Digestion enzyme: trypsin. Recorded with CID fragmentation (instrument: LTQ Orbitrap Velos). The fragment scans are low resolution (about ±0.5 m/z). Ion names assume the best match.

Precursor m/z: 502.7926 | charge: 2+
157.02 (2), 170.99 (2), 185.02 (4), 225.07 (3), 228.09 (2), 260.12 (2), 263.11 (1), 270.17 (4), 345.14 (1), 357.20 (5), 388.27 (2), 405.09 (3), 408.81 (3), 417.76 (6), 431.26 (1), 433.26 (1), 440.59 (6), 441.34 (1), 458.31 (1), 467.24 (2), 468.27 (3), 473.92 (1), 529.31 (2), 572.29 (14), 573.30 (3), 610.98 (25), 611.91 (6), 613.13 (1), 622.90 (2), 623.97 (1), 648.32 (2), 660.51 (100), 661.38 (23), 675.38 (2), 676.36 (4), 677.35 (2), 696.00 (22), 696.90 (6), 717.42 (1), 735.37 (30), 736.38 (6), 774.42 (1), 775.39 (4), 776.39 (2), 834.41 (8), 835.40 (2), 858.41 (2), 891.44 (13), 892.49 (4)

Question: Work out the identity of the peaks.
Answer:
ion	m/z
y(2)+	260.12
y(3)+	357.20
y(5)+	572.29
y(6)+	735.37
y(7)+	834.41
y(7)++	417.76
y(8)+	891.44
b(3)+	270.17
y(4)-NH3+	468.27
y(7)-H2O++	408.81
y(5)+ isotope	573.30
y(6)+ isotope	736.38
y(7)+ isotope	835.40
y(8)+ isotope	892.49

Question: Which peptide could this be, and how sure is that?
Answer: IGVYSQPLK (confidence 0.99)

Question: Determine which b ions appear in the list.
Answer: b3.

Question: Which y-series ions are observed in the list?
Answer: y2, y3, y5, y6, y7 and y8.

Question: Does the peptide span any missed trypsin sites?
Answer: Zero missed sites.

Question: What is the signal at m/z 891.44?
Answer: Ion y(8)+ is the peak at m/z 891.44: the last 8 residues (GVYSQPLK), charge 1+.